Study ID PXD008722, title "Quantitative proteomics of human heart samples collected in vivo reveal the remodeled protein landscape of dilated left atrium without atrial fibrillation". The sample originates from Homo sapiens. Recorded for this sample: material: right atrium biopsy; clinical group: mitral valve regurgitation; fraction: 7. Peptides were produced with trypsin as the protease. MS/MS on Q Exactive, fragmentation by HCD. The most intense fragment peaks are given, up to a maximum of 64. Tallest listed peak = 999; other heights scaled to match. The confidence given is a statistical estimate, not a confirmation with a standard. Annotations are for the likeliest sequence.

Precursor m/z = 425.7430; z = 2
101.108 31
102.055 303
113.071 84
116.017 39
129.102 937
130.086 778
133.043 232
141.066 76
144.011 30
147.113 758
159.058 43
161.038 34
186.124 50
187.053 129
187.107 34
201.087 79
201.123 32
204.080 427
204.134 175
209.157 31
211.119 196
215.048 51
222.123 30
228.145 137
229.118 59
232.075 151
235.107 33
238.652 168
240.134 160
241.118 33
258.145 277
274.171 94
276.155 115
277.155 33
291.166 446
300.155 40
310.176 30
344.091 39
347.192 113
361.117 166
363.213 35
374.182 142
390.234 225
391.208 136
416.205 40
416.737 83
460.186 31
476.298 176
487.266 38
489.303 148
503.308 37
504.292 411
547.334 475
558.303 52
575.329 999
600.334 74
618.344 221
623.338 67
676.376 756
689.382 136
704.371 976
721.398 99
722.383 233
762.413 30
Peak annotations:
m/z 101.108: imm(K)
m/z 102.055: imm(E)
m/z 129.102: y1-H2O+
m/z 130.086: y1-NH3+
m/z 147.113: y1+
m/z 201.087: int AE
m/z 211.119: b2-NH3+
m/z 228.145: b2+
m/z 258.145: y2-H2O+
m/z 276.155: y2+
m/z 277.155: int YL
m/z 347.192: y3+
m/z 363.213: a3+
m/z 374.182: b3-NH3+
m/z 391.208: b3+
m/z 416.737: prec-H2O++
m/z 476.298: a4+
m/z 487.266: b4-NH3+
m/z 504.292: b4+
m/z 547.334: a5+
m/z 558.303: b5-NH3+
m/z 575.329: b5+
m/z 623.338: y5+
m/z 676.376: a6+
m/z 704.371: b6+
m/z 762.413: y6-NH3+
Plausible peptides:
#1 ARYLAEK [99%]
Modifications: none
Formula: C38H63N11O11
Theoretical neutral mass: 849.4709 Da
Precursor mass error: +0.7 ppm
Intensity explained: 66%
Bond coverage: 5 of 6
Measured neutral mass: 849.471 Da
Residues whose order the peaks leave open: A1-R2
Probable second peptide in the scan: C[+57.0215]AEVVSGK [z=2] - y2+ 204.134, b2+ 232.075, y3+ 291.166, b3+ 361.117, y4+ 390.234, b4+ 460.186, y5+ 489.303, y6+ 618.344, y7+ 689.382